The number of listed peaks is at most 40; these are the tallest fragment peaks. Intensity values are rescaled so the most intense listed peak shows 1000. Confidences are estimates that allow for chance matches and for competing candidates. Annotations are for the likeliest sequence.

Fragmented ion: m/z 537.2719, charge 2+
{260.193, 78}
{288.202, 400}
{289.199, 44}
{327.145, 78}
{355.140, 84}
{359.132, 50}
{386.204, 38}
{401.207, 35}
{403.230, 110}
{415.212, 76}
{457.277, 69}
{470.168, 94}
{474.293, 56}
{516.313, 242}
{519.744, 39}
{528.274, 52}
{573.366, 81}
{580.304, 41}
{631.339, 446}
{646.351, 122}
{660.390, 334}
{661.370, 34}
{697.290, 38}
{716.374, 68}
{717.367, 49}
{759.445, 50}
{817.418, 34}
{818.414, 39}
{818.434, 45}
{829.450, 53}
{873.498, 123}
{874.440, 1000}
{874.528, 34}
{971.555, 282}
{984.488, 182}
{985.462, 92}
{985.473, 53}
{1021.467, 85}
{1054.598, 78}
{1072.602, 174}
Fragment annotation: 288.202 -> y2; 359.132 -> int(GWD); 386.204 -> y3-NH3; 403.230 -> y3; 516.313 -> y4; 631.339 -> y5; 817.418 -> y6; 874.440 -> y7; 984.488 -> y8-H2O; 985.473 -> y8-NH3
Call: AQGWDIDLR (confidence 0.99)
PTMs: none | Molecular formula: C47H72N14O15 | Calculated mass: 1072.5302 Da | Mass error: -0.8 ppm | Cleavages seen: 6 of 8 | Species: Caulobacter vibrioides | Observed mass: 1072.529 Da

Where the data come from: The sample derives from Caulobacter vibrioides NA1000. Sample conditions: strain: NA1000; material: whole cells. Digestion: trypsin. Instrument | timsTOF Pro.